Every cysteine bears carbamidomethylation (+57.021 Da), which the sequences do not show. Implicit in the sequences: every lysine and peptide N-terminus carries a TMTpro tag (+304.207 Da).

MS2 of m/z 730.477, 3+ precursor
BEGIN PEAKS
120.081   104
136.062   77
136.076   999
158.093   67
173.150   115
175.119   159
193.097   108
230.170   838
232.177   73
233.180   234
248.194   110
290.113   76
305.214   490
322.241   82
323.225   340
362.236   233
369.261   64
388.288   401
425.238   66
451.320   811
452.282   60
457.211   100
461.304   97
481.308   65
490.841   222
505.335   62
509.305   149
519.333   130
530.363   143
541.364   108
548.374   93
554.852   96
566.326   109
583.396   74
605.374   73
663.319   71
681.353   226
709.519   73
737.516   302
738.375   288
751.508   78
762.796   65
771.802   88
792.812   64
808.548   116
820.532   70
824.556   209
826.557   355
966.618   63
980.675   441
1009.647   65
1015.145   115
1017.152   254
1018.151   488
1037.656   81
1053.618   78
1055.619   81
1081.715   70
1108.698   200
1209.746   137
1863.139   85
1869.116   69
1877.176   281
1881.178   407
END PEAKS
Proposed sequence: KATGAATPKK
Confidence: 0.99
Modified residues: only the fixed ones | Theoretical neutral mass: 2188.4050 Da | Bonds covered: 7 of 9 | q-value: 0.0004 | Order taken from the database: T3-G4, P8-K9
Annotated peaks: 451.320 (y1); 305.214 (whole tag); 980.675 (y3); 737.516 (b1); 490.841 (y3(2+)); 1108.698 (b6); 1209.746 (b7); 519.333 (b5(2+)); 808.548 (b2); 541.364 (y4(2+)); 554.852 (b6(2+)); 1037.656 (b5); 709.519 (a1); 605.374 (b7(2+)); 1081.715 (y4); 369.261 (b1(2+)); 966.618 (b4)

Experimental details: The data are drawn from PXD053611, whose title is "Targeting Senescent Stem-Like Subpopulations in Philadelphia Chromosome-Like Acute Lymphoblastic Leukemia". The sample comes from Mus musculus. Conditions of this sample: run type: fraction series; material: leukemia cells from xenograft; health: CRLF2-rearranged Ph-like B-cell acute lymphoblastic leukemia; treatment: ruxolitinib in vivo; extract: TiO2 phosphopeptide enrichment; mixed channels: ruxolitinib 0, 3, 7, 28, 56 days in two xenograft models; fraction: 16. Protein cleavage by trypsin. Fragment spectra were generated by HCD and measured on Q Exactive HF.